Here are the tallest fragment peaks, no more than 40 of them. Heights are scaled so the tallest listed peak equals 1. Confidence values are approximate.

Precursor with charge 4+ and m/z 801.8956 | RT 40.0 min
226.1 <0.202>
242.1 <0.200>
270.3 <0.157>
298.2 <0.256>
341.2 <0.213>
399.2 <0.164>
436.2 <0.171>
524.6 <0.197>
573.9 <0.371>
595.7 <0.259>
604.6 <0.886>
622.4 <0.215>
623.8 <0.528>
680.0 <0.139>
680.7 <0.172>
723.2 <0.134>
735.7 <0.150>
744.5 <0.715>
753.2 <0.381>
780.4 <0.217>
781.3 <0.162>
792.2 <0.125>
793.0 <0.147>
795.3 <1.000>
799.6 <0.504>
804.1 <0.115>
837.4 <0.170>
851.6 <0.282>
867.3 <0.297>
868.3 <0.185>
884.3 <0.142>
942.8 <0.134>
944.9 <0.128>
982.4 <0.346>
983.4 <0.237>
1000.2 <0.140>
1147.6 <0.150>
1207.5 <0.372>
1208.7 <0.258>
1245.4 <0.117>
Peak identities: {"436.2": "y3 +TC[Carbamidomethyl]R", "622.4": "y4 +W", "780.4": "y6 +GT", "867.3": "y7 +S", "982.4": "y8 +D", "1207.5": "y10 +PQ", "604.6": "y10++", "753.2": "y13++ +PAE", "524.6": "b9++", "573.9": "b10++ +V", "680.0": "b12++ +VL", "242.1": "b2-H2O", "623.8": "b17+++ or b11++", "868.3": "y7 13C", "983.4": "y8 13C", "1208.7": "y10 13C"}
Best match: MKAIHDFGFVVLQLTPAEPQDSGTWTC[Carbamidomethyl]R
Probability: 0.90
Lower-ranked matches: none
Calculated mass: 3203.5532 Da | Mass error: +0.0 ppm | Cleavages seen: 10 of 27 | From protein: Kettin homolog (ketn-1, V6CLP5) | Residues: 3633-3660 | Neutral mass: 3203.553 Da

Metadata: The sample was taken from Caenorhabditis elegans. Sample details: strain: N2; genotype: wild type; material: whole worms; time: young adult; extract: amyloid enrichment (water-recovered, NaCl-precipitated insoluble fraction). Digestion: trypsin. MS/MS on Orbitrap Fusion Lumos, fragmentation by HCD. Fragments were measured at unit resolution, so match them within 0.5 m/z.